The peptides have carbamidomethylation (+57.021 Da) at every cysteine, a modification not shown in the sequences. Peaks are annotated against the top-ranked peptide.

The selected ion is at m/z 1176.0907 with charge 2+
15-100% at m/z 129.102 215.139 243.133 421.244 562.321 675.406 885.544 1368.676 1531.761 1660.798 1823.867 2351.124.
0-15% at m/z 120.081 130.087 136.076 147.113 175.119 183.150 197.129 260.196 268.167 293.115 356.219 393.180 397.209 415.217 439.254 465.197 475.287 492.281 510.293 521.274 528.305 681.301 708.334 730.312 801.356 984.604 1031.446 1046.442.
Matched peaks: 885.544 -> y9, 562.321 -> y6, 129.102 -> y1-H2O, 243.133 -> b2, 1368.676 -> y14, 675.406 -> y7, 1660.798 -> y16, 215.139 -> a2, 1531.761 -> y15, 1823.867 -> y17, 510.293 -> b5-H2O, 147.113 -> y1, 136.076 -> imm(Y), 439.254 -> b4-H2O, 197.129 -> int(VP), 528.305 -> b5, 130.087 -> y1-NH3, 293.115 -> int(YE), 475.287 -> y5, 260.196 -> y2, 984.604 -> y10, 465.197 -> int(TAYE), 356.219 -> b3
Rank 1: ELLTAYEYN(-nh3)GDDVPIISGSALK, probability 70%
Measured neutral mass: 2350.167 Da

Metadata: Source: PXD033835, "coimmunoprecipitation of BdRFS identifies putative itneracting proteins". Sample species: Brachypodium distachyon. Sample conditions: material: leaf; health: healthy; extract: co-immunoprecipitation eluate, in-gel trypsin digest. Proteins were subjected to digestion with trypsin. The mass spectrometer was Q Exactive HF. Note that fragments of known charge are reported as if singly charged.